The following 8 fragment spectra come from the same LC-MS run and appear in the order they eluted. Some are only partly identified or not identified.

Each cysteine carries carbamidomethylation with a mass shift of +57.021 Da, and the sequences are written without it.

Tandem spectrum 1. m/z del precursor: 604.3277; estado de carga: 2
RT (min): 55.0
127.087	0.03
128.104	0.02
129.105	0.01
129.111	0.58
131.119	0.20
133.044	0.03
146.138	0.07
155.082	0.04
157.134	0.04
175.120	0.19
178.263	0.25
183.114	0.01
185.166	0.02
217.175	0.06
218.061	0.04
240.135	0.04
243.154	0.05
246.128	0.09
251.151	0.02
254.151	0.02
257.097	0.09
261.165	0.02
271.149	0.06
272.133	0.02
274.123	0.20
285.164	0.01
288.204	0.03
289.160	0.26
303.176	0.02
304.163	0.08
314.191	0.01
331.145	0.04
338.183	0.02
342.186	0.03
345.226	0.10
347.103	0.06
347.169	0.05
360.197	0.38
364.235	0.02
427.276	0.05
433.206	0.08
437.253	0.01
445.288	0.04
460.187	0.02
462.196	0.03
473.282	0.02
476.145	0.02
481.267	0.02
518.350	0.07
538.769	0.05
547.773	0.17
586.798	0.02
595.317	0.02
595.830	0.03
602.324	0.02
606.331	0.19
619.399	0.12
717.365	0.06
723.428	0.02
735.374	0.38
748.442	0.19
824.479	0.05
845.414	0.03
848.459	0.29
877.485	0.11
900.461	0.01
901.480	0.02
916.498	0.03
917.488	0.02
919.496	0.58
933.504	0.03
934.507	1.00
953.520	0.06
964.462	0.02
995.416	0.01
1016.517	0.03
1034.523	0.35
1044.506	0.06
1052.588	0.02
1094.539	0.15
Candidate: not identified

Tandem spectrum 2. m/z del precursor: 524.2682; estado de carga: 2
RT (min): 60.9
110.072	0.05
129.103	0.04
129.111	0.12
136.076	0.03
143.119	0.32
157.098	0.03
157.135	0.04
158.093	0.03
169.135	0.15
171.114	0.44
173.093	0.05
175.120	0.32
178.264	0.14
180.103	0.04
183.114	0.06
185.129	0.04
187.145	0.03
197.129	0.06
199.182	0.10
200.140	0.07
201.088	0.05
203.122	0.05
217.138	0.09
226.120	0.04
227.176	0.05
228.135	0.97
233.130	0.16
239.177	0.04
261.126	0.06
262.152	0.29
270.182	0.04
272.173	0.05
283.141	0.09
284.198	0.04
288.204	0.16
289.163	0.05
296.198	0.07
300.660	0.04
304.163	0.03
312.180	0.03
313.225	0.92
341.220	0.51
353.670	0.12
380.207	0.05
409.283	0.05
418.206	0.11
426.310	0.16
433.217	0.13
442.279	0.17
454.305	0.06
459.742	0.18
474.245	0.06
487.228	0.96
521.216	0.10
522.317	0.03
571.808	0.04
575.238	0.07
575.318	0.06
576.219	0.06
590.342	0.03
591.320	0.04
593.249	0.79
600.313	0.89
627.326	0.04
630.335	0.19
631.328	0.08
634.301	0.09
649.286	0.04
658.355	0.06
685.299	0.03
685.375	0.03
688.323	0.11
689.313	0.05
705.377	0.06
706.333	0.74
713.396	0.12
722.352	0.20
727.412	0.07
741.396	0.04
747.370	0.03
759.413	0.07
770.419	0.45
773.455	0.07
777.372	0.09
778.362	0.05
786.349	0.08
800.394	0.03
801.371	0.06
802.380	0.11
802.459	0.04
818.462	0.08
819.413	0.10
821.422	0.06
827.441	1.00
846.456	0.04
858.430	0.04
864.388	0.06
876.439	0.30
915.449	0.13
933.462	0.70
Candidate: GAPVM(ox)ATDLR isolated at M+1
Certainty: very low, 25%
Assigned peaks:
| m/z | ion |
|---|---|
| 175.120 | y1 |
| 288.204 | y2 |
| 575.318 | y5 |
| 722.352 | y6 |
| 821.422 | y7 |
| 459.742 | y8++ |
| 226.120 | b3 |
| 158.093 | y1-NH3 |
| 658.355 | y6-CH4SO |

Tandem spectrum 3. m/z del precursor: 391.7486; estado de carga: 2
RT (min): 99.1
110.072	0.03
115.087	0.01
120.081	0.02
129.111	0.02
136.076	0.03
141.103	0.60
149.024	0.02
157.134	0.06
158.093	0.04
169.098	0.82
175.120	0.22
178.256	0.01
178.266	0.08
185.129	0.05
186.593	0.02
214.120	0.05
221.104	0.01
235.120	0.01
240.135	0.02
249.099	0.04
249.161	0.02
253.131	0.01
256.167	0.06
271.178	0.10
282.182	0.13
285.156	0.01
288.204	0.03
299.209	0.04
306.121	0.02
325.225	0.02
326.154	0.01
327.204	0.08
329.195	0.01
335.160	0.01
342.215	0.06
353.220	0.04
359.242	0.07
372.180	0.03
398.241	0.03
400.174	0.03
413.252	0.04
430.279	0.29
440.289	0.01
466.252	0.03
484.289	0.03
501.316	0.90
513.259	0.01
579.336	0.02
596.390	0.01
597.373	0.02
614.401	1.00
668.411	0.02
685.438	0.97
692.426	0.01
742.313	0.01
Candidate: PAIAAALR
Certainty: high, 99%
Modifications: none | Elemental formula: C35H63N11O9 | Theoretical neutral mass: 781.4810 Da | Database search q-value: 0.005 | Taxon: Rhizobium etli | Specificity: one end was not made by the enzyme | Order not shown by the fragments: none
Assigned peaks:
| m/z | ion |
|---|---|
| 175.120 | y1 |
| 288.204 | y2 |
| 359.242 | y3 |
| 430.279 | y4 |
| 501.316 | y5 |
| 614.401 | y6 |
| 685.438 | y7 |
| 169.098 | b2 |
| 282.182 | b3 |
| 353.220 | b4 |
| 158.093 | y1-NH3 |
| 271.178 | y2-NH3 |
| 342.215 | y3-NH3 |
| 413.252 | y4-NH3 |
| 484.289 | y5-NH3 |
| 597.373 | y6-NH3 |
| 668.411 | y7-NH3 |
| 141.103 | a2 |
| 325.225 | a4 |
| 157.134 | internal-AI-CO |
| 185.129 | internal-AI |
| 214.120 | internal-AAA |
| 256.167 | internal-AIA |
| 327.204 | internal-AIAA |

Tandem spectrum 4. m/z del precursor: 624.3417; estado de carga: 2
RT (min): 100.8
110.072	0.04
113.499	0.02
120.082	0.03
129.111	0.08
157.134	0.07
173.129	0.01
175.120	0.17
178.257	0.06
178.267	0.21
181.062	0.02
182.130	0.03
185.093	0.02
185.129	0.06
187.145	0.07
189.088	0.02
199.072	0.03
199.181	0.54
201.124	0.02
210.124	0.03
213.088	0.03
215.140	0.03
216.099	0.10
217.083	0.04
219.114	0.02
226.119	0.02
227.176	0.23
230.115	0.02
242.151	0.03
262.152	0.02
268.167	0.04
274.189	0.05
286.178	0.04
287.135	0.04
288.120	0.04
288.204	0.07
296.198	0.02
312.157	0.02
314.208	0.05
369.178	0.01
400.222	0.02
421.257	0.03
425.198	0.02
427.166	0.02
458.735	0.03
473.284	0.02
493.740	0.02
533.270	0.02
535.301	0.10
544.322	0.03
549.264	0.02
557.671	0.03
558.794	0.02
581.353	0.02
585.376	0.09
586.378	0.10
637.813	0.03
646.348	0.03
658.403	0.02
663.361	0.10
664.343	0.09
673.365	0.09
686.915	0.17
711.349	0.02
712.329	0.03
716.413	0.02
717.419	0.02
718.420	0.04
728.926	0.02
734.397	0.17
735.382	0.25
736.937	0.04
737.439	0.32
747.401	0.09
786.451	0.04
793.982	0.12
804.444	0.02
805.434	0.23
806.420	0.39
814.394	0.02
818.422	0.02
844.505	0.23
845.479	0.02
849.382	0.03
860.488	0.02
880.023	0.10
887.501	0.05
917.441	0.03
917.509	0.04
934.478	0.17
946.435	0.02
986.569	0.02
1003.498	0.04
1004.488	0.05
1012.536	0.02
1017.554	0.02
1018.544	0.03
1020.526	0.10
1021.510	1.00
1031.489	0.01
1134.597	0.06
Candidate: LLSQAAQ(deam)NFVR
Certainty: fairly high, 85%
Lower-ranked matches: LLSQ(deam)AAQNFVR (very low, 10%)
Modifications: deamidation on Q7 | Elemental formula: C55H90N16O17 | Theoretical neutral mass: 1246.6670 Da | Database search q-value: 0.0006 | Taxon: Rhizobium etli | Order not shown by the fragments: none
Assigned peaks (top candidate):
| m/z | ion |
|---|---|
| 175.120 | y1 |
| 274.189 | y2 |
| 421.257 | y3 |
| 535.301 | y4 |
| 664.343 | y5 |
| 735.382 | y6 |
| 806.420 | y7 |
| 934.478 | y8 |
| 1021.510 | y9 |
| 1134.597 | y10 |
| 227.176 | b2 |
| 314.208 | b3 |
| 1003.498 | y9-H2O |
| 1004.488 | y9-NH3 |
| 558.794 | y10-H2O++ |
| 296.198 | b3-H2O |
| 199.181 | a2 |
| 173.129 | internal-LS-CO |
| 201.124 | internal-LS |
| 216.099 | internal-SQ |
| 287.135 | internal-SQA |
| 400.222 | internal-LSQA |
| 120.082 | Imm-F |

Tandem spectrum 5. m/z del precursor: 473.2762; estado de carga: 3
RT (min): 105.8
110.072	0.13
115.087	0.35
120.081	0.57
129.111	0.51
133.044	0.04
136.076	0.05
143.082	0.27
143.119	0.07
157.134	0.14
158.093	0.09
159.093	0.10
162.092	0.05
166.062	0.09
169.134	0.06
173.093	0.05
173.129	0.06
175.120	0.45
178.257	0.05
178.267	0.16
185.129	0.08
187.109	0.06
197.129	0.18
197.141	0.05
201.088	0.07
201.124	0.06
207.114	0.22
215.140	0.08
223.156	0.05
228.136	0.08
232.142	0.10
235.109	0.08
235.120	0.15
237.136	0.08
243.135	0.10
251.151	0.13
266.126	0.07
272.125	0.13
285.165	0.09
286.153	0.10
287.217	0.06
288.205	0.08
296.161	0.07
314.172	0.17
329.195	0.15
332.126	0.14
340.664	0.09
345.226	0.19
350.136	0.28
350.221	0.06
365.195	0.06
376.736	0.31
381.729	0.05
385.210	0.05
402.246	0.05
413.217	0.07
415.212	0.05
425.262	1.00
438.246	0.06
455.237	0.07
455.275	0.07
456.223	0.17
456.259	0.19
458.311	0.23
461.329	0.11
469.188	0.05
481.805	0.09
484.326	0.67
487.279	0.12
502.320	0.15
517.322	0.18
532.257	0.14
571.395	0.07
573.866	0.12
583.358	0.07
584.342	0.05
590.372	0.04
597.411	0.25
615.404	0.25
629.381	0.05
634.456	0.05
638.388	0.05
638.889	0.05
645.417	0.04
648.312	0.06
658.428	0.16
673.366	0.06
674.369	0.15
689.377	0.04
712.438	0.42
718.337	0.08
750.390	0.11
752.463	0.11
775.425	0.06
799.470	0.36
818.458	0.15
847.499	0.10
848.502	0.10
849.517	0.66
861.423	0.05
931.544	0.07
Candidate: LHVHICSLLLGR
Certainty: fairly high, 90%
Modifications: only the fixed ones | Elemental formula: C63H108N20O15S | Theoretical neutral mass: 1416.8024 Da | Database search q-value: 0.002 | Taxon: Rhizobium etli | Order not shown by the fragments: L1-H2
Assigned peaks:
| m/z | ion |
|---|---|
| 175.120 | y1 |
| 232.142 | y2 |
| 345.226 | y3 |
| 458.311 | y4 |
| 571.395 | y5 |
| 658.428 | y6 |
| 818.458 | y7 |
| 931.544 | y8 |
| 584.342 | y10++ |
| 251.151 | b2 |
| 350.221 | b3 |
| 487.279 | b4 |
| 158.093 | y1-NH3 |
| 415.212 | b7-H2O++ |
| 223.156 | a2 |
| 110.072 | Imm-H |
| 133.044 | Imm-C(cam) |

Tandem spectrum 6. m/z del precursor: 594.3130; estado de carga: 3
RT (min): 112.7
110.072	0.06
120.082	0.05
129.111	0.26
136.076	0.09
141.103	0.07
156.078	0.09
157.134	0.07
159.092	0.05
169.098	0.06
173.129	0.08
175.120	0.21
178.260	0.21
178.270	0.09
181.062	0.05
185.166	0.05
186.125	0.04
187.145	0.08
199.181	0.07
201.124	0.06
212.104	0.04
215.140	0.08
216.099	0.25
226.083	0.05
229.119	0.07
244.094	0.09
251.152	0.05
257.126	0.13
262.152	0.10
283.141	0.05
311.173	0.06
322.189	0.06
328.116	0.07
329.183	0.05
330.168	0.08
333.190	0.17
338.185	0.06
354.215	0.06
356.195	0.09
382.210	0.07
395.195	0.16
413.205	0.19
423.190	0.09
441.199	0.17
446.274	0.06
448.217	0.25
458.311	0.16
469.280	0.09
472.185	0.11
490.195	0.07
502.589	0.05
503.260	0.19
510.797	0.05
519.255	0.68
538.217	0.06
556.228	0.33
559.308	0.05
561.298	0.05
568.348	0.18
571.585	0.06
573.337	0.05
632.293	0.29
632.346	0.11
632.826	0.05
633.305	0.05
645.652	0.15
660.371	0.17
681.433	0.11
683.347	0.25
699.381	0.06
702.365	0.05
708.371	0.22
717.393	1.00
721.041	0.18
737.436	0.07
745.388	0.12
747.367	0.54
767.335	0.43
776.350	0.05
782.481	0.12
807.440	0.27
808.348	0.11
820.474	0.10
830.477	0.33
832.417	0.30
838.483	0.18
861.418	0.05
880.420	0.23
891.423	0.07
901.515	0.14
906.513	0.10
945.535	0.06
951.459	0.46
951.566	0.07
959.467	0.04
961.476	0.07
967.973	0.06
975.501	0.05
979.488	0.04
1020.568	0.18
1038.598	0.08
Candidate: LHAAGN(deam)SDLAIGSDGLIR
Certainty: fairly high, 90%
Modifications: deamidation on N6 | Elemental formula: C75H125N23O27 | Theoretical neutral mass: 1779.9115 Da | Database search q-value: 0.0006 | Taxon: Rhizobium etli | Order not shown by the fragments: L1-H2, A4-N6, S7-D8, G15-L16
Assigned peaks:
| m/z | ion |
|---|---|
| 175.120 | y1 |
| 458.311 | y4 |
| 573.337 | y5 |
| 660.371 | y6 |
| 717.393 | y7 |
| 830.477 | y8 |
| 901.515 | y9 |
| 251.152 | b2 |
| 322.189 | b3 |
| 283.141 | b6++ |
| 767.335 | b8 |
| 880.420 | b9 |
| 951.459 | b10 |
| 747.367 | b16++ |
| 699.381 | y7-H2O |
| 244.094 | internal-AGN(deam) |
| 329.183 | internal-AIGS |
| 110.072 | Imm-H |

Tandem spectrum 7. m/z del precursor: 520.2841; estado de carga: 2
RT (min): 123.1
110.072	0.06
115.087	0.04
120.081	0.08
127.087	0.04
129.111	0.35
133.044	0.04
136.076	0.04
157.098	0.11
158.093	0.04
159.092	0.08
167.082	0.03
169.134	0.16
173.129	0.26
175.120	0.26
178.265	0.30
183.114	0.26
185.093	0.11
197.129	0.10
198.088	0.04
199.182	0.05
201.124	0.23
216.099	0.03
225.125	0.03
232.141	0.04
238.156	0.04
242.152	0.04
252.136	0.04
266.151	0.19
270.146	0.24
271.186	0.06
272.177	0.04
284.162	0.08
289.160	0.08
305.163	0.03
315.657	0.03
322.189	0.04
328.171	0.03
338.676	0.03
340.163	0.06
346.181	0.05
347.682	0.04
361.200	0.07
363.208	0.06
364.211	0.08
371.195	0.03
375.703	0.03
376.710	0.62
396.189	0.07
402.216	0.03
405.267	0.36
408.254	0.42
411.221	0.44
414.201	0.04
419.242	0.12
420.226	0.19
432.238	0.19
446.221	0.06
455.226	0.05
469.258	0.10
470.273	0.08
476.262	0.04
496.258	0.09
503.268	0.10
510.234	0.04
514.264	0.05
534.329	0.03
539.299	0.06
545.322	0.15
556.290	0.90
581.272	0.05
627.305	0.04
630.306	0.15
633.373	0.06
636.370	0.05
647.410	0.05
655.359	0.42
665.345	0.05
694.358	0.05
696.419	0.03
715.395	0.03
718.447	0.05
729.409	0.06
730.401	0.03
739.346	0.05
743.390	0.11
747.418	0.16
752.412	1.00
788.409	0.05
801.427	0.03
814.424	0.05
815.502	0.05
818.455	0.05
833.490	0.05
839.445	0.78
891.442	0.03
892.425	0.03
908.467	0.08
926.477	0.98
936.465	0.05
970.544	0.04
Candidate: ISSPVSFFR
Certainty: high, 99%
Modifications: none | Elemental formula: C49H74N12O13 | Theoretical neutral mass: 1038.5498 Da | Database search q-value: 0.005 | Taxon: Rhizobium etli | Specificity: one end was not made by the enzyme | Order not shown by the fragments: none
Assigned peaks:
| m/z | ion |
|---|---|
| 175.120 | y1 |
| 322.189 | y2 |
| 469.258 | y3 |
| 556.290 | y4 |
| 655.359 | y5 |
| 752.412 | y6 |
| 376.710 | y6++ |
| 839.445 | y7 |
| 420.226 | y7++ |
| 926.477 | y8 |
| 201.124 | b2 |
| 158.093 | y1-NH3 |
| 305.163 | y2-NH3 |
| 411.221 | y7-H2O++ |
| 908.467 | y8-H2O |
| 455.226 | y8-NH3++ |
| 183.114 | b2-H2O |
| 270.146 | b3-H2O |
| 173.129 | a2 |
| 157.098 | internal-SP-CO |
| 167.082 | internal-SP-H2O |
| 169.134 | internal-PV-CO |
| 185.093 | internal-SP |
| 197.129 | internal-PV |
| 266.151 | internal-SPV-H2O |
| 284.162 | internal-SPV |
| 371.195 | internal-SSPV |
| 120.081 | Imm-F |

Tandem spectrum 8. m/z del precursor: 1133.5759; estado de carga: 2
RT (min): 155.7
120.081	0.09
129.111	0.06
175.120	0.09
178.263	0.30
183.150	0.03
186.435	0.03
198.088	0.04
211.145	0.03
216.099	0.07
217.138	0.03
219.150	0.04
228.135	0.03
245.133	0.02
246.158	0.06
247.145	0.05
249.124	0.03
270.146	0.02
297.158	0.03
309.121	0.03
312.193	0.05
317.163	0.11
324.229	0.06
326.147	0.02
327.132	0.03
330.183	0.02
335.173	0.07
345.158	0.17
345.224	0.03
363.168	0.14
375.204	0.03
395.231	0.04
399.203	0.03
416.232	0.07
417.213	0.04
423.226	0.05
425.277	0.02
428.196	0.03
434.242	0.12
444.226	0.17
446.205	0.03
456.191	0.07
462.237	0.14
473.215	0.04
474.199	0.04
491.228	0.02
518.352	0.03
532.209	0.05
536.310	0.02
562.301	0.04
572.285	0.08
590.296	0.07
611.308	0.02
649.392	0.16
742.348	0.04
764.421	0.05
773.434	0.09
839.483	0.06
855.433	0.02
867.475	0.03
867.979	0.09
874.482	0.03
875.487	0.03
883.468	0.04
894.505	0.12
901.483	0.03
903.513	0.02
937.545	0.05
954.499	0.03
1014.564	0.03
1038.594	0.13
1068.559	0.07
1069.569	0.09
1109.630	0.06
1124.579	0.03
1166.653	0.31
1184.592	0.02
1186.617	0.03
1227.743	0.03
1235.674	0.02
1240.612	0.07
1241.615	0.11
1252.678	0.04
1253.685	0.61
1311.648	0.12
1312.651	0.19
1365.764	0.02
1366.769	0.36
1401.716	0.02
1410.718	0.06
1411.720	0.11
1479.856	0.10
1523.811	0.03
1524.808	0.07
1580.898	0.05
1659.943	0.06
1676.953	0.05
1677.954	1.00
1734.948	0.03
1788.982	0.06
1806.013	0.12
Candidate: MLDGDPILVAGDGHTPWTLTR isolated at M+1
Certainty: fairly high, 90%
Modifications: none | Elemental formula: C100H157N27O31S | Theoretical neutral mass: 2264.1260 Da | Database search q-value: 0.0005 | Taxon: Rhizobium etli | Order not shown by the fragments: M1-L2, D3-D5, P6-I7, G11-D12, G13-H14, P16-T20
Assigned peaks:
| m/z | ion |
|---|---|
| 175.120 | y1 |
| 773.434 | y6 |
| 874.482 | y7 |
| 1068.559 | y9 |
| 1240.612 | y11 |
| 1311.648 | y12 |
| 1410.718 | y13 |
| 1523.811 | y14 |
| 867.475 | y16++ |
| 245.133 | b2 |
| 532.209 | b5 |
| 742.348 | b7 |
| 855.433 | b8 |
| 954.499 | b9 |
| 217.138 | a2 |
| 867.979 | y16++ M+1 |
| 875.487 | y7 M+1 |
| 1069.569 | y9 M+1 |
| 1241.615 | y11 M+1 |
| 1312.651 | y12 M+1 |
| 1411.720 | y13 M+1 |
| 1524.808 | y14 M+1 |

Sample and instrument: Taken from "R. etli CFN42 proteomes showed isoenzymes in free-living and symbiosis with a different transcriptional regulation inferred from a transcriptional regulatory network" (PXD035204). Taxonomy: Rhizobium etli CFN 42. Sample details: strain: CFN42; material: bacteroids from root nodules; setting: symbiosis with Phaseolus vulgaris; time: 18 days post-inoculation. The proteins had been digested by trypsin. The measurements used LTQ as the mass spectrometer and HCD for fragmentation.